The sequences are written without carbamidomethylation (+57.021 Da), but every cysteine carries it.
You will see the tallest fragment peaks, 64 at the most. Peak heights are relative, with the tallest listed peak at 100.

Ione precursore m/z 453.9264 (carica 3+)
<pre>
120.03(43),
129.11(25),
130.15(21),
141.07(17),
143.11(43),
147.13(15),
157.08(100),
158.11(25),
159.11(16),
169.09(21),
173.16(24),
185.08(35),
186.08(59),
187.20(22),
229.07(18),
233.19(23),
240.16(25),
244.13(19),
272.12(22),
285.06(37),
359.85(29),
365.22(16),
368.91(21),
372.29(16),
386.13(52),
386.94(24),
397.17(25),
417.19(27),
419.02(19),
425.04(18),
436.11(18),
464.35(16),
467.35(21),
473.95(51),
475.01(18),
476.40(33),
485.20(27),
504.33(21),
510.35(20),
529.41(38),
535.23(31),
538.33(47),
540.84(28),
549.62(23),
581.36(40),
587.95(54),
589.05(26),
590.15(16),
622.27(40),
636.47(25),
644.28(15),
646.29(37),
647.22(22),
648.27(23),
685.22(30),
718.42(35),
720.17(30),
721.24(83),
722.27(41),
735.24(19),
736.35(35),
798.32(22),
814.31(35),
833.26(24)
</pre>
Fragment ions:
m/z 185.08: y1 +R[+10.0083]
m/z 510.35: y4 +ILV
m/z 581.36: y5 +A
m/z 718.42: y6 +H
m/z 359.85: y6²⁺
m/z 473.95: y8²⁺ +LD
m/z 538.33: y9²⁺ +E
m/z 587.95: y10²⁺ +V
m/z 186.08: b2 +AN
m/z 285.06: b3 +V
m/z 397.17: y3 or b4-NH3
Likeliest peptide: ANVELDHAILVR[+10.0083]
Estimated confidence: 99%
Competing matches: nothing close
Modifications: a heavy SILAC label on R12 | Calculated mass: 1358.7546 Da | Precursor mass error: +2.1 ppm | Explained intensity: 23% | Cleavages seen: 7 of 11 | Stretches of unproven order: A1-N2, L5-D6, I9-V11

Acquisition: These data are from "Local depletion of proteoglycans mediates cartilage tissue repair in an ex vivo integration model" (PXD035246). Material from Sus scrofa domesticus was analysed. The protease used was trypsin. MS/MS on Orbitrap Fusion Lumos, fragmentation by HCD. Low-resolution MS/MS; allow 0.5 m/z on fragment masses.